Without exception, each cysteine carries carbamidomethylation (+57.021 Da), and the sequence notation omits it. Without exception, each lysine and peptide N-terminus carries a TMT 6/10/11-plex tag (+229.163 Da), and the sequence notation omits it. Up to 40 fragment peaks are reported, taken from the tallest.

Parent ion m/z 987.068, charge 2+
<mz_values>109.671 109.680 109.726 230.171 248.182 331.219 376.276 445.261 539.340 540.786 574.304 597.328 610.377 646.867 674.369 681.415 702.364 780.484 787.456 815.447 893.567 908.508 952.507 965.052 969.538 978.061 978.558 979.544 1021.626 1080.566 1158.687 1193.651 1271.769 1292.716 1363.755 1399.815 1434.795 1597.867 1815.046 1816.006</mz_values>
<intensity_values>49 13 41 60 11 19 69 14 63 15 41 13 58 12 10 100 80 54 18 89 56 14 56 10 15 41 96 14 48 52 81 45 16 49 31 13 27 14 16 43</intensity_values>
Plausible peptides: {"TNEQIHQLVAAYK": "confident"}
Calculated monoisotopic mass: 1972.1148 Da; Explained intensity: 85%; Order not shown by the fragments: none
Ion assignments:
  376.276 y1+
  539.340 y2+
  610.377 y3+
  681.415 y4+
  780.484 y5+
  893.567 y6+
  1021.626 y7+
  1158.687 y8+
  1271.769 y9+
  331.219 b1+
  445.261 b2+
  574.304 b3+
  702.364 b4+
  815.447 b5+
  952.507 b6+
  1080.566 b7+
  540.786 b7++
  1193.651 b8+
  597.328 b8++
  1292.716 b9+
  646.867 b9++
  1363.755 b10+
  1434.795 b11+
  1597.867 b12+
  674.369 a4+
  787.456 a5+
  978.061 precursor-H2O++
  978.558 precursor-NH3++
  230.171 intact tag

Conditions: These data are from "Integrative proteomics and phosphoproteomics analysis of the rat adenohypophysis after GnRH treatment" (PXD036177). Source species: Rattus norvegicus. The peptides come from proteins digested with trypsin. Tandem mass spectra were obtained on Q Exactive HF by means of HCD fragmentation.